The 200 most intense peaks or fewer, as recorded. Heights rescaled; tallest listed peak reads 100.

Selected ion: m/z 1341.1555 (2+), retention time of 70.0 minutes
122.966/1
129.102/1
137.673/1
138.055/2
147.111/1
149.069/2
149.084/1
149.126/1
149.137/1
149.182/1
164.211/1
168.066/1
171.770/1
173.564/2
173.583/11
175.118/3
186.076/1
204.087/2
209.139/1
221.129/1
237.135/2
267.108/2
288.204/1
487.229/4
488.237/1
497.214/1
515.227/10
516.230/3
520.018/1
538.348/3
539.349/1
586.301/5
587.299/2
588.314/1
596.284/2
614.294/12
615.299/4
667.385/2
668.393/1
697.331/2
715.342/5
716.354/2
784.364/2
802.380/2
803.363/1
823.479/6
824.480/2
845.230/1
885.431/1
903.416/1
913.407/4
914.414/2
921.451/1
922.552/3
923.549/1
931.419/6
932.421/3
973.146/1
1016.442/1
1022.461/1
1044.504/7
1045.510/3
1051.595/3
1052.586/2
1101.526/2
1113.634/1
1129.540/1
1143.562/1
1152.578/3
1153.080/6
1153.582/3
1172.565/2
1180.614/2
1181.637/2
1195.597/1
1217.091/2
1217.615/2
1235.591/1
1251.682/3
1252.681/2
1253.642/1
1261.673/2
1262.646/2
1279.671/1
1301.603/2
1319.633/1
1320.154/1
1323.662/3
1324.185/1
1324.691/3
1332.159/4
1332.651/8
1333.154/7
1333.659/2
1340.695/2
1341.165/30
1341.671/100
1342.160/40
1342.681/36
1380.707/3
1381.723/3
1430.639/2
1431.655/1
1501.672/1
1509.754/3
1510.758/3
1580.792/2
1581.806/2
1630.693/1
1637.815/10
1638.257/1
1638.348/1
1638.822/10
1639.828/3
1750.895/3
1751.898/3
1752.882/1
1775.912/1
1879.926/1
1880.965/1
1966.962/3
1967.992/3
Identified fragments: 175.118 = y1 +R | 288.204 = y2 +L | 538.348 = y4 +HL | 667.385 = y5 +E | 823.479 = y7 +GV | 922.552 = y8 +V | 1051.595 = y9 +E | 1180.614 = y10 +E | 1251.682 = y11 +A | 1380.707 = y12 +E | 1509.754 = y13 +E | 1580.792 = y14 +A | 1637.815 = y15 +G | 1750.895 = y16 +I | 1879.926 = y17 +E | 1966.962 = y18 +S | 1152.578 = y21(2+) +HVT | 1217.091 = y22(2+) +E | 515.227 = b4 | 614.294 = b5 +V | 715.342 = b6 +T | 802.380 = b7 +S | 931.419 = b8 +E | 1044.504 = b9 +I | 1101.526 = b10 +G | 1172.565 = b11 +A | 1301.603 = b12 +E | 1430.639 = b13 +E | 1501.672 = b14 +A | 1630.693 = b15 +E | 1143.562 = y21-H2O(2+) | 497.214 = b4-H2O | 596.284 = b5-H2O | 697.331 = b6-H2O | 784.364 = b7-H2O | 913.407 = b8-H2O | 221.129 = a2 | 487.229 = a4 | 586.301 = a5 | 903.416 = a8 | 1332.159 = prec-H2O(2+) | 1332.651 = prec-NH3(2+) | 1341.165 = prec(2+) | 209.139 = int HV-CO | 237.135 = int HV | 267.108 = int EH | 488.237 = a4 isotope | 516.230 = b4 isotope | 539.349 = y4 isotope | 587.299 = a5 isotope | 615.299 = b5 isotope | 668.393 = y5 isotope | 824.480 = y7 isotope | 914.414 = b8-H2O isotope | 923.549 = y8 isotope | 932.421 = b8 isotope | 1045.510 = b9 isotope | 1153.080 = y21(2+) isotope | 1153.582 = y21(2+) 2nd isotope | 1252.681 = y11 isotope | 1333.154 = prec-NH3(2+) isotope | 1333.659 = prec-NH3(2+) 2nd isotope | 1510.758 = y13 isotope | 1581.806 = y14 isotope | 1638.822 = y15 isotope | 1639.828 = y15 2nd isotope | 1751.898 = y16 isotope
Match: TFEHVTSEIGAEEAEEVGVEHLLR
Confidence: confident
Chemical formula: C116H181N31O42; Theoretical neutral mass: 2680.2980 Da; Mass error: -0.6 ppm; Share of listed intensity explained: 48%; Protein match: 26S proteasome non-ATPase regulatory subunit 7 (Psmd7, P26516); Residues the ladder does not order: T1-F2, G18-V19, H21-L22

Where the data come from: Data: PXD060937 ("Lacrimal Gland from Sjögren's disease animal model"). The origin of the sample is Mus musculus. The study compares the lacrimal gland proteome of a mouse model of Sjögren's disease and aqueous-deficient dry eye with wild-type control mice. Lacrimal glands from 38-week-old male NOD-derived NOR/LtJ mice and age- and sex-matched BALB/c controls were analysed by label-free quantitative proteomics. Conditions of this sample: material: lacrimal gland; strain: BALB/c; health: healthy control; time: 38 weeks of age; extract: urea lysate, S-Trap tryptic digest. Digestion of the proteins employed trypsin. Acquisition details: instrument Orbitrap Fusion ETD, fragmentation HCD.